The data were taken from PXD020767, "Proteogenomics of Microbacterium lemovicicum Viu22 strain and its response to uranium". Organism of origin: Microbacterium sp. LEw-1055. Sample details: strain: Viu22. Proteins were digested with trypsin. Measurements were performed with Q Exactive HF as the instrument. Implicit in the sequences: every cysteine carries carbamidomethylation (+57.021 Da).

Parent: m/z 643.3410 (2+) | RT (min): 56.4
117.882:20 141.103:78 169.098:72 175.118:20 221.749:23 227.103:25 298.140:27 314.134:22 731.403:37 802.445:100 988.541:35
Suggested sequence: APESVAAVDTLGR
Match probability: 90%
Not ruled out: nothing close
Monoisotopic mass: 1284.6674 Da
Intensity explained: 91%
Bond coverage: 5 of 12
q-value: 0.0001
Neutral mass: 1284.667 Da
Order not fixed by the main ion series: A1-P2, S4-V5, A7-G12
Fragment matches: 141.103 a2, 169.098 b2, 175.118 y1, 227.103 internal-PE, 298.140 b3, 314.134 internal-PES, 731.403 y7, 802.445 y8, 988.541 y10